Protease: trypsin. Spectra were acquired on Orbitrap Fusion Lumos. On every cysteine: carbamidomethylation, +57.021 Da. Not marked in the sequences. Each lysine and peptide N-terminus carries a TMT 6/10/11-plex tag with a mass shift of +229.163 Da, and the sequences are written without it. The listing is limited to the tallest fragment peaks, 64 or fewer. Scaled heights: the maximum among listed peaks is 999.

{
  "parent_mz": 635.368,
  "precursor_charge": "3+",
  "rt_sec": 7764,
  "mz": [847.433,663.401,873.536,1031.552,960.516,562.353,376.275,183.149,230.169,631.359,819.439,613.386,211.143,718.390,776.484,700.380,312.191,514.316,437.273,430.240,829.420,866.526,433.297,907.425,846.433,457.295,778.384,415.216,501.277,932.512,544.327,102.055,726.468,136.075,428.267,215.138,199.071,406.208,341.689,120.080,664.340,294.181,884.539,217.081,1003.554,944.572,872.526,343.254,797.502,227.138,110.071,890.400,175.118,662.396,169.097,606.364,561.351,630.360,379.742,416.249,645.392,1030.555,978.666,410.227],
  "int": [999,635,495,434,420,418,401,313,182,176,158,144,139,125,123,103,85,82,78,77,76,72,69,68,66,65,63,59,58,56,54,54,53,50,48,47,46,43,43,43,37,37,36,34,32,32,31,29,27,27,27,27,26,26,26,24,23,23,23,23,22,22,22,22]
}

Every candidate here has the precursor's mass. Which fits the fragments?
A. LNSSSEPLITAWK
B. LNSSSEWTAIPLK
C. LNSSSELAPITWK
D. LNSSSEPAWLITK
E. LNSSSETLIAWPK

Option C. The counts of b and y ions that match are 8 for A, 7 for B, 15 for C, 7 for D and 7 for E.

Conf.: firm
Ions assigned: [(102.06, "E immonium"), (169.10, "internal AP"), (183.15, "internal PI-CO"), (199.07, "internal SE-H2O"), (211.14, "internal PI"), (215.14, "internal IT"), (217.08, "internal SE"), (230.17, "whole tag"), (294.18, "internal PIT-H2O"), (312.19, "internal PIT"), (343.25, "b(1)"), (376.28, "y(1)"), (379.74, "y(4)-H2O 2+"), (428.27, "y(5)-H2O 2+"), (437.27, "y(5) 2+"), (457.30, "b(2)"), (544.33, "b(3)"), (562.35, "y(2)"), (631.36, "b(4)"), (645.39, "y(3)-H2O"), (663.40, "y(3)"), (700.38, "b(5)-H2O"), (718.39, "b(5)"), (776.48, "y(4)"), (819.44, "a(6)"), (829.42, "b(6)-H2O"), (847.43, "b(6)"), (873.54, "y(5)"), (944.57, "y(6)"), (960.52, "b(7)"), (1003.55, "a(8)"), (1031.55, "b(8)")]